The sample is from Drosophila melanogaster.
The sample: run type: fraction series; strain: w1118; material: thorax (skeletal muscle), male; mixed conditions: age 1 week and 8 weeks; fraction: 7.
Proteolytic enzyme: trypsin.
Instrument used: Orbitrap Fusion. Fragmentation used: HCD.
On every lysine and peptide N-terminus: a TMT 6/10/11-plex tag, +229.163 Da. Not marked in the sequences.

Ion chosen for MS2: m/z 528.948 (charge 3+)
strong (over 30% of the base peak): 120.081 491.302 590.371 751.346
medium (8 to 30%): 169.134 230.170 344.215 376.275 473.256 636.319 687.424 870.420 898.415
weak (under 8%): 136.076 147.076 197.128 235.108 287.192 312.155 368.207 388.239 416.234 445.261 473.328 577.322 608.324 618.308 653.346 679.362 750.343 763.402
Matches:
  GEGYDFPVDK - 99%
PTMs: only the fixed ones
Molecular formula: C67[13C]8H111N13[15N]2O22
Protein's organism: Drosophila melanogaster
Fragment matches: 120.08 imm(F), 136.08 imm(Y), 169.13 internal PV-CO, 197.13 internal PV, 230.17 intact tag, 287.19 b1, 312.16 internal PVD, 344.22 y4++, 376.28 y1, 388.24 a2, 416.23 b2, 445.26 a3, 473.26 b3, 491.30 y2, 590.37 y3, 608.32 a4, 618.31 b4-H2O, 636.32 b4, 687.42 y4, 751.35 b5, 870.42 a6, 898.42 b6